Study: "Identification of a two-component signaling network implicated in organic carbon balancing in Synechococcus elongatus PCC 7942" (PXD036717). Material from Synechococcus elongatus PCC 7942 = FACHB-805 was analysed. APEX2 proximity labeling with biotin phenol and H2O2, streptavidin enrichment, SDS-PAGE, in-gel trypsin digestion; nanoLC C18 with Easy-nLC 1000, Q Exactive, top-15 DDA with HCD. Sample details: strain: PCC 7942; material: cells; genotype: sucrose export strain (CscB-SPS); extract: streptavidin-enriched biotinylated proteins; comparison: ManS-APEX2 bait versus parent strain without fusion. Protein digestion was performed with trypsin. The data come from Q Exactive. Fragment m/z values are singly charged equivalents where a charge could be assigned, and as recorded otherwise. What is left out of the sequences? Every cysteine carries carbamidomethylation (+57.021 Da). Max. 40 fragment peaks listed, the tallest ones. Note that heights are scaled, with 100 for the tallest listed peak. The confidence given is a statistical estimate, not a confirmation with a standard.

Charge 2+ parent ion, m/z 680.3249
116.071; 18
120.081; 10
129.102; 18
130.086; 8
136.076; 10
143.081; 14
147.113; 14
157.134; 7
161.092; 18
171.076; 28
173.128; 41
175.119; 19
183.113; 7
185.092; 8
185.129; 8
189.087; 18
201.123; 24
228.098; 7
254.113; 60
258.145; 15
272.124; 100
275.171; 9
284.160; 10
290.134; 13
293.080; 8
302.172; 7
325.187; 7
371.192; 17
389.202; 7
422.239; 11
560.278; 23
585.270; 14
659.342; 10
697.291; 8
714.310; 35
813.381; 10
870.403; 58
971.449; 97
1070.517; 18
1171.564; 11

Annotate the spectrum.
b3-H2O (272.124), y8 (971.449), y7 (870.403), internal TV-CO (173.128), y5 (714.310), b2-H2O (171.076), internal TV (201.123), a2 (161.092), y1-H2O (129.102), b2 (189.087), y9 (1070.517), b4-H2O (371.192), y2-NH3 (258.145), y1 (147.113), y4 (585.270), b3 (290.134), y3 (422.239), y10 (1171.564), y6 (813.381), internal TTV-H2O (284.160), Imm-F (120.081), y2 (275.171), internal EM[Dioxidation] (293.080), y1-NH3 (130.086), y5-NH3 (697.291), internal TTV (302.172), internal TV-H2O (183.113), b4 (389.202)

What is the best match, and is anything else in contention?
STTVTGVEM[Dioxidation]FQK
Conf.: highly likely, 90%

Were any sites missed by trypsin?
The peptide contains none.

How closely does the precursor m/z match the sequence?
Theory gives m/z 680.3267; the error is then -2.6 ppm.